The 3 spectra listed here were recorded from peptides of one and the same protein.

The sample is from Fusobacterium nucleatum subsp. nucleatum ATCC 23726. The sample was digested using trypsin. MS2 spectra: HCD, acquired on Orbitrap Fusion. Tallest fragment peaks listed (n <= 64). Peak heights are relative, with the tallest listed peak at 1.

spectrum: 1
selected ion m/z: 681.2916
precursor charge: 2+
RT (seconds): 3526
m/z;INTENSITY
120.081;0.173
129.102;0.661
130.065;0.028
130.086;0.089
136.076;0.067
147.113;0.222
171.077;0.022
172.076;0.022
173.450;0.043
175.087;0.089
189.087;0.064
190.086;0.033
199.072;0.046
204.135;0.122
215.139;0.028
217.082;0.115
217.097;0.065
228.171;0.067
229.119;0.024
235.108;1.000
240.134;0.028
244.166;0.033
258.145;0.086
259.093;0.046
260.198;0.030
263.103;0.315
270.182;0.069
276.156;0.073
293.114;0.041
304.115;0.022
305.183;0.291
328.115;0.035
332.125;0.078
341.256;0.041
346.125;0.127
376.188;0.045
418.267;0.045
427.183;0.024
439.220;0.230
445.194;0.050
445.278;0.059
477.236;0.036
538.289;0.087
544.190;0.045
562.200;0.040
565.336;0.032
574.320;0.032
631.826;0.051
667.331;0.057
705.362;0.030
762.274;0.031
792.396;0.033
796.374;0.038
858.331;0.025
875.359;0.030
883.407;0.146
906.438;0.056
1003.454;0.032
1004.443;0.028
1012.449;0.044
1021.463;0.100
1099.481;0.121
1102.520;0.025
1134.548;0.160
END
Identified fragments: 147.113: y1, 276.156: y2, 439.220: y3, 538.289: y4, 667.331: y5, 796.374: y6, 883.407: y7, 1012.449: y8, 1099.481: y9, 263.103: b2, 129.102: y1-H2O, 130.086: y1-NH3, 258.145: y2-H2O, 332.125: b3-H2O, 235.108: a2, 189.087: SE-CO internal, 199.072: SE-H2O internal, 217.082: SE internal, 229.119: EV internal, 259.093: EE internal, 293.114: YE internal, 304.115: SES internal, 328.115: ESE-H2O internal, 346.125: ESE internal, 445.194: SEEV internal, 120.081: immonium F, 136.076: immonium Y
Proposed peptide: DFSESEEVYEK (99%)
Further peaks fit a co-eluting peptide: VKLDNSMENAIK (2+), giving 228.171: b2, 260.198: y2, 341.256: b3, 445.278: y4, 574.320: y5, 705.362: y6, 792.396: y7, 906.438: y8, 1021.463: y9, 1102.520: b10, 1134.548: y10

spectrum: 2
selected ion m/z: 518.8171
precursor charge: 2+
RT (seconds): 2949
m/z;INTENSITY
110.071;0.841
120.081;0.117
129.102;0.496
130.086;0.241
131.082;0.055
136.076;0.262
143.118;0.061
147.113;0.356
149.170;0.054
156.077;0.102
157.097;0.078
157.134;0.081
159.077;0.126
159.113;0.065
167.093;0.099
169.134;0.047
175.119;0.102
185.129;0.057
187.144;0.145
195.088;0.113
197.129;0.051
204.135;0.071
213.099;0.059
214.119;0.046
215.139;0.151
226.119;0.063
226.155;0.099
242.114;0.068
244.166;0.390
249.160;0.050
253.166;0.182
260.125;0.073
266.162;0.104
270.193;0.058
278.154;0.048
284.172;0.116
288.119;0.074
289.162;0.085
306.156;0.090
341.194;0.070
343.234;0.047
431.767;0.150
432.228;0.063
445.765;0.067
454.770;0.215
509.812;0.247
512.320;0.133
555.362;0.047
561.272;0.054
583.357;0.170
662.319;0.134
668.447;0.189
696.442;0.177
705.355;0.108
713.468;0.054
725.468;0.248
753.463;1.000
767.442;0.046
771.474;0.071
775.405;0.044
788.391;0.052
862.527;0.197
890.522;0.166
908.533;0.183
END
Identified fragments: 147.113: y1, 284.172: y2, 341.194: y3, 767.442: y7, 270.193: b2, 512.320: b4, 583.357: b5, 696.442: b6, 753.463: b7, 890.522: b8, 445.765: b8++, 129.102: y1-H2O, 130.086: y1-NH3, 266.162: y2-H2O, 253.166: b2-NH3, 555.362: a5, 668.447: a6, 725.468: a7, 862.527: a8, 509.812: prec-H2O++, 157.134: AL-CO internal, 167.093: GH-CO internal, 185.129: AL internal, 195.088: GH internal, 110.071: immonium H
Proposed peptide: LRLEALGHK (99%)

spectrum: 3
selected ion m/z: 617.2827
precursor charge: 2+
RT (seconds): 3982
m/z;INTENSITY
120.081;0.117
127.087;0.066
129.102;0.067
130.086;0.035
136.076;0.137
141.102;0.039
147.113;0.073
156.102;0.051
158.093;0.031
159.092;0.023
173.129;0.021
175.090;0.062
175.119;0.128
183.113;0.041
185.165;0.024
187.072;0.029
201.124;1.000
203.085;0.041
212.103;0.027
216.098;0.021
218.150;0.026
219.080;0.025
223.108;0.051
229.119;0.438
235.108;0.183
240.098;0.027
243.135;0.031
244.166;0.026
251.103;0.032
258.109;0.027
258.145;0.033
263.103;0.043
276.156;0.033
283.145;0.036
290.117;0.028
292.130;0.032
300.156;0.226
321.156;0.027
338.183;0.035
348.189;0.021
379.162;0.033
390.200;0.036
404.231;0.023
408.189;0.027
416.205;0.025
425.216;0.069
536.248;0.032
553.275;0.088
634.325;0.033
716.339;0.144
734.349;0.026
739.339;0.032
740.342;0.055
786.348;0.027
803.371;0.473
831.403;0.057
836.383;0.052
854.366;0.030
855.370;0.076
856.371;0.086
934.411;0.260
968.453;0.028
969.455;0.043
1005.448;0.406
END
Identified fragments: 175.119: y1, 338.183: y2, 425.216: y3, 553.275: y4, 716.339: y5, 803.371: y6, 934.411: y7, 1005.448: y8, 229.119: b2, 300.156: b3, 158.093: y1-NH3, 321.156: y2-NH3, 408.189: y3-NH3, 536.248: y4-NH3, 786.348: y6-NH3, 201.124: a2, 175.090: AM-CO internal, 203.085: AM internal, 216.098: QS internal, 219.080: MS internal, 223.108: SY-CO internal, 251.103: SY internal, 290.117: AMS internal, 292.130: YQ internal, 379.162: SYQ internal, 136.076: immonium Y
Proposed peptide: DIAMSYQSYR (99%)

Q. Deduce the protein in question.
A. Anaerobic ribonucleoside-triphosphate reductase (nrdD, D5RA83).

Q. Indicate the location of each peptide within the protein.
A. DIAMSYQSYR (74-83), DFSESEEVYEK (527-537), LRLEALGHK (612-620).

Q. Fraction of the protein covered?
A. The covered part amounts to 30 of 728 residues (4%).